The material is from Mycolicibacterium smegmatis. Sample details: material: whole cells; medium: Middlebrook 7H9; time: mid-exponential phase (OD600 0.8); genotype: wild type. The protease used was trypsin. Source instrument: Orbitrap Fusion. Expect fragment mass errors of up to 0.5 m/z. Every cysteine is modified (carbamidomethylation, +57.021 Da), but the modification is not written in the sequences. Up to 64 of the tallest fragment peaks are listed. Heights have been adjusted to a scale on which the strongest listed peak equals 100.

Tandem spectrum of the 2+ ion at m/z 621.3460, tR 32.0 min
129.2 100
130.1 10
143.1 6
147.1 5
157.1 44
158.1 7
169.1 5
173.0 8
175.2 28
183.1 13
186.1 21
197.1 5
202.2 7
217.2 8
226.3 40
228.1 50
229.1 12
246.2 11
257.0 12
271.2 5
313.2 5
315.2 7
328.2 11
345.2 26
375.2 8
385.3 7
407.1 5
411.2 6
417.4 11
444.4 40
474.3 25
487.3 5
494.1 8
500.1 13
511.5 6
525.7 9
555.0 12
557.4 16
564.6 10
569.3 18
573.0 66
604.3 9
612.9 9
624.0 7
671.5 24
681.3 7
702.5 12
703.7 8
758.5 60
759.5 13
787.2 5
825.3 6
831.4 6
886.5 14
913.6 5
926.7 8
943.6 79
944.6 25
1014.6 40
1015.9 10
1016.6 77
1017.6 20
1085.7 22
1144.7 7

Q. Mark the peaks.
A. y1 +R = 175.2, y3 +LS = 375.2, y4 +V = 474.3, y6 +LD = 702.5, y7 +E = 831.4, y9 +GQ = 1016.6, y10 +K = 1144.7, y10²⁺ = 573.0, b2 +PK = 226.3, b4 +GQ = 411.2, y1-H2O = 157.1, y9-H2O²⁺ = 500.1, y9 13C = 1017.6

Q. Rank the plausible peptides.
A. PKGQELDVLSR (confidence 0.95)

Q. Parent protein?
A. Helix-turn-helix motif (MSMEG_5136, A0R2J4), residues 2 to 12.

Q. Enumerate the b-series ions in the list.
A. b2 and b4.